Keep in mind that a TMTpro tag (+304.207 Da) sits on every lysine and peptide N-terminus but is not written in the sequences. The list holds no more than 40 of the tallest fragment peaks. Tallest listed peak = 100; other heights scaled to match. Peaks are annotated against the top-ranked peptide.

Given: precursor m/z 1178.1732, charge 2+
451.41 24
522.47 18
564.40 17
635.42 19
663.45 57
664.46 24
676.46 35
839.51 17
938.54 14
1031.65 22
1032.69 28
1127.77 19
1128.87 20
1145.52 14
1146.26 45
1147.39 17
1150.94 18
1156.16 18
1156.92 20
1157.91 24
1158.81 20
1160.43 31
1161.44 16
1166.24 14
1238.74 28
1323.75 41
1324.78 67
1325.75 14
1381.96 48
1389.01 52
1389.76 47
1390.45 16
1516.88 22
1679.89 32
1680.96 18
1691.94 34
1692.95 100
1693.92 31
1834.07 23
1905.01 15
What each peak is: 451.41 = y1 | 676.46 = y3 | 839.51 = y4 | 938.54 = y5 | 1516.88 = b12 | 1679.89 = b13 | 1905.01 = b15 | 1680.96 = b13 isotope
ID: ITADLLSNGIDVYPQK
Estimated confidence: probable
Mods: only the fixed ones
Precursor mass error: -1.0 ppm
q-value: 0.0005
Taxon: Homo sapiens
Neutral mass: 2354.332 Da

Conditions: The material is from Homo sapiens. HEK293T cells were subjected to Torin1 treatment or withdrawal of single amino acids, and newly synthesized proteins were labelled with azidohomoalanine, enriched on streptavidin and quantified by TMTpro 16plex. Sample details: strain: HEK293T; material: cultured cells; extract: AHA-labelled newly synthesized proteins, streptavidin enrichment. Peptides were produced with trypsin as the protease. Which instrument and fragmentation? Orbitrap Fusion Lumos and CID. MS2 resolution: low (0.5 m/z tolerance).